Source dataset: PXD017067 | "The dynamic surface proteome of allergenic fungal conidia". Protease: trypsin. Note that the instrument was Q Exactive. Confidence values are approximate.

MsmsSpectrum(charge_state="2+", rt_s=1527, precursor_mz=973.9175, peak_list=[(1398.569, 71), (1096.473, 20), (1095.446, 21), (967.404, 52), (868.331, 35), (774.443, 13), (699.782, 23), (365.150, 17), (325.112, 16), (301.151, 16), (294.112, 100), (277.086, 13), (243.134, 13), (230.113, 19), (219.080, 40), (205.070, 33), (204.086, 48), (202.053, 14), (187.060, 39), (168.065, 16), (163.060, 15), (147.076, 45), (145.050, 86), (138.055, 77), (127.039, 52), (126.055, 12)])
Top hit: IEEDEDHVQSTDIAAM[Oxidation]Q
Certainty: almost certain, 99%
Could also be: none found
Modified residues: oxidation on M16 | Monoisotopic mass: 1945.8211 Da | Explained intensity: 51% | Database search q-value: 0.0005 | Neutral mass: 1945.820 Da | Cleavage: one end was not made by the enzyme
Explained peaks: 147.076 (y_1), 294.112 (y_2), 365.150 (y_3), 243.134 (b_2), 868.331 (b_7), 967.404 (b_8), 1095.446 (b_9), 1398.569 (b_12), 699.782 (b_12(2+)), 230.113 (y_2-CH4SO), 277.086 (y_2-NH3), 301.151 (y_3-CH4SO), 219.080 (int. AM[Oxidation])